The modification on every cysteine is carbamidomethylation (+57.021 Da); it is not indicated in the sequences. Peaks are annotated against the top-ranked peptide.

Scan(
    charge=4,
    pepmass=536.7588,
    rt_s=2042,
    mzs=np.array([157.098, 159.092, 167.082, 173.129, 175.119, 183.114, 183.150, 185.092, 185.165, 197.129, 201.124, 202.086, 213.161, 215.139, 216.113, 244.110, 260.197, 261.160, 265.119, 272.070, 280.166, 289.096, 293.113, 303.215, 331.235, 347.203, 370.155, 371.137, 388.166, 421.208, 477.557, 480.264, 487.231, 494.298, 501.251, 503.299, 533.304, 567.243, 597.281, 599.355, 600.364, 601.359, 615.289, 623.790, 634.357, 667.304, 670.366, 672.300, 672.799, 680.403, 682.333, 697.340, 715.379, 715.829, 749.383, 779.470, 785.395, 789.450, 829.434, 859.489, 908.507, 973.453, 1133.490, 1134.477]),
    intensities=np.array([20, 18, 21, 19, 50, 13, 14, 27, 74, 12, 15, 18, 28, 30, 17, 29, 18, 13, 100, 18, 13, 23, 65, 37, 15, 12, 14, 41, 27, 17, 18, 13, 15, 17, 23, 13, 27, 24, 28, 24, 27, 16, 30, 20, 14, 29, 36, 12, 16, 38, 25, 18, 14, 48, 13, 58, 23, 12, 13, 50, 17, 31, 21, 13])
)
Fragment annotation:
175.119	y1
715.829	y12²⁺
371.137	b3-NH3
303.215	y2
670.366	y5
973.453	y8
615.289	b5
667.304	y11²⁺
597.281	b5-H2O
533.304	y4
388.166	b3
567.243	y9²⁺
501.251	b4
785.395	y6
289.096	b2
1133.490	y9
623.790	y10²⁺
272.070	b2-NH3
477.557	y12³⁺
697.340	b6-NH3
487.231	y8²⁺
370.155	b3-H2O
Top candidate: QCVINVPSLCGMDHTEKR
P(correct): 0.99
Calculated mass: 2142.9973 Da | Matched intensity: 37% | Protein: Protein kinase C (Prkca, Q4VA93) | Protein positions: 142-159 | Neutral mass: 2143.006 Da | Order not shown by the fragments: Q1-C2, G11-M12, T15-E16

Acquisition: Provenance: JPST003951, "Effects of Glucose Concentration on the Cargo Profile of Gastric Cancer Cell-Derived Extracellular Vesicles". Species: Mus musculus. Experimental condition: strain: GAN-KP gastric cancer cells; material: extracellular vesicles from conditioned medium. The protease here was trypsin. Which instrument? Q Exactive.